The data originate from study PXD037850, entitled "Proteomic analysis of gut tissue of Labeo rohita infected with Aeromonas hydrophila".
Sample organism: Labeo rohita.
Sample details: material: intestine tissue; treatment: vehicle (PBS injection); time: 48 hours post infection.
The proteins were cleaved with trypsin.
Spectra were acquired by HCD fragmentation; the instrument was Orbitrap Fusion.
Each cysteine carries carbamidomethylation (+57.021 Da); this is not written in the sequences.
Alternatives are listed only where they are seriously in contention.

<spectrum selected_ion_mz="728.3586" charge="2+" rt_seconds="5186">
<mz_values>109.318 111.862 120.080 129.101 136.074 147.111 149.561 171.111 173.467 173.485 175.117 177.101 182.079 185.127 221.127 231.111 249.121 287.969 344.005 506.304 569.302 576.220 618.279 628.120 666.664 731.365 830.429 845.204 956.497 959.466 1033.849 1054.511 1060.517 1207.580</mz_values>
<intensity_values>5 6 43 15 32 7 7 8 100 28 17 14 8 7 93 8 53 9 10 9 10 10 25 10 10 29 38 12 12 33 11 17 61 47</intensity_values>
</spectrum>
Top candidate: TFFTEVLNEAER
Posterior probability: 99%
PTMs: none; Elemental formula: C65H98N16O22; Monoisotopic mass: 1454.7042 Da; Precursor mass error: -1.0 ppm; Matched intensity: 56%; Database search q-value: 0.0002; Measured neutral mass: 1454.703 Da
Interpreted peaks: 120.080 is Imm-F; 175.117 is y1; 221.127 is a2; 231.111 is b2-H2O; 249.121 is b2; 618.279 is y5; 731.365 is y6; 830.429 is y7; 959.466 is y8; 1060.517 is y9; 1207.580 is y10